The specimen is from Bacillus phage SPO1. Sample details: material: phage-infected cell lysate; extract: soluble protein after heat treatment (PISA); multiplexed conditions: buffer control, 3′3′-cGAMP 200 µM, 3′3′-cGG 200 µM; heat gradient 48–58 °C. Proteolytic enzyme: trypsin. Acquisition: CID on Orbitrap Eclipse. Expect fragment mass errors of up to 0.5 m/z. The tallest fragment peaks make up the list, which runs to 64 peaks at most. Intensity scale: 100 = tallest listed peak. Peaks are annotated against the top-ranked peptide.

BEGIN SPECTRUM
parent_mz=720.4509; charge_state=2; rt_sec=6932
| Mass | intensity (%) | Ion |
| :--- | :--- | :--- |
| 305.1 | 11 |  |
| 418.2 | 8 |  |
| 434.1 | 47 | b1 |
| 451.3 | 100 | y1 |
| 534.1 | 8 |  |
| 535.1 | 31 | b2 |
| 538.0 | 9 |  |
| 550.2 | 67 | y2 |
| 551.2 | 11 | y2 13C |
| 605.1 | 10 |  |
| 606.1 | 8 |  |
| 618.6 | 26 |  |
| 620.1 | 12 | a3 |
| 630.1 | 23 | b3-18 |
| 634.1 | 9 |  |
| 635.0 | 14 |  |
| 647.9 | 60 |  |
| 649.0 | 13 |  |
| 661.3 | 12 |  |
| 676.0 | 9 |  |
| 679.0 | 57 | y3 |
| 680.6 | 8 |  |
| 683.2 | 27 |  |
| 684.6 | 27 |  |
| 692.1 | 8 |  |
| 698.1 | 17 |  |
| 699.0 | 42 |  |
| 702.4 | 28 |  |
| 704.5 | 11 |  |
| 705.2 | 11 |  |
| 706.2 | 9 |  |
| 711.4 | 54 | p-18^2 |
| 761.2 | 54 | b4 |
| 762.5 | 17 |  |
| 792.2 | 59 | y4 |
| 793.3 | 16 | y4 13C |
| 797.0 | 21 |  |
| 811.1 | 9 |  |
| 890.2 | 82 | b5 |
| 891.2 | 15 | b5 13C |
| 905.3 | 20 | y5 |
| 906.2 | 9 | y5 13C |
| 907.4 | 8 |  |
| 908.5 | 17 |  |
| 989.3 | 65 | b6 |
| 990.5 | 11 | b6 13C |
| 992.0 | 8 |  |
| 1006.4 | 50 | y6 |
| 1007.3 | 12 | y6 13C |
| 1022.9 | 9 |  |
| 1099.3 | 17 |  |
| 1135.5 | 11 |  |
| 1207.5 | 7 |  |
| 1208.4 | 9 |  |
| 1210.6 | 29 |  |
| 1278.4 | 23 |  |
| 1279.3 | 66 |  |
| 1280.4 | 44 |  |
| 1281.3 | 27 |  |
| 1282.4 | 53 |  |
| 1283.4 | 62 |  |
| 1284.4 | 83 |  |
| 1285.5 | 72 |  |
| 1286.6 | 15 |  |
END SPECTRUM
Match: [+304.2071]-ETILEVK[+304.2071]
P(correct): 98%
Chemical formula: C53[13C]14H116N10[15N]4O19 | Cleavages seen: 6 of 6